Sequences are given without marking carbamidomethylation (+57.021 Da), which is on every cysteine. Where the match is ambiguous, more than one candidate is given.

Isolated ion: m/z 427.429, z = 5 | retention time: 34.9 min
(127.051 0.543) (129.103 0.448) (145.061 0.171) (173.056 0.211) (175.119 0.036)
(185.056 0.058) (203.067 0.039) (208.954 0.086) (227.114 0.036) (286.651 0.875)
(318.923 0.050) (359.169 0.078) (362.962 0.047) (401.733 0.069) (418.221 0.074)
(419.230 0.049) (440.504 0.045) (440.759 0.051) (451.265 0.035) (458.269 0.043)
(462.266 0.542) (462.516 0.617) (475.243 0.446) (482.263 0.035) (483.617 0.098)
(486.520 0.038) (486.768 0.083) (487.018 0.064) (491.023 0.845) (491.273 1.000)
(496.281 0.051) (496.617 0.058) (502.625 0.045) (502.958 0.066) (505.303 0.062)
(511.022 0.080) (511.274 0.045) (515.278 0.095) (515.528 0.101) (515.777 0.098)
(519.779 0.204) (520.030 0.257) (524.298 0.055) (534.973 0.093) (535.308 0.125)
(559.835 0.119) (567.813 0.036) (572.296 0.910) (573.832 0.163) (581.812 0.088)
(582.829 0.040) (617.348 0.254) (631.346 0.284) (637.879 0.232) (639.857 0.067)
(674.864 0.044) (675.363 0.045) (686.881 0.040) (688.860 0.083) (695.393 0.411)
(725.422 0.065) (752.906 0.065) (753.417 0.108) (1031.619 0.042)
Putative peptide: GDDSRPGPWRPLVKPGGWR, probability 99%
Calculated monoisotopic mass: 2132.1028 Da | Backbone bonds with an ion: 10 of 18 | Protein match: Eukaryotic translation initiation factor 3 subunit A (EIF3A, Q14152) | Residues: 1161-1179 | Taxon: Homo sapiens
Matched peaks:
145.061	a2
173.056	b2
175.119	y1
286.651	y5++
359.169	DSR internal
418.221	y3
451.265	y11+++
475.243	y4
483.617	y12+++
502.625	y13+++
502.958	y13+++ M+1
505.303	y9++
534.973	y14+++
535.308	y14+++ M+1
572.296	y5

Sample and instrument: Organism of origin: Homo sapiens. Digestion was done with trypsin. Precursor fragmentation: HCD.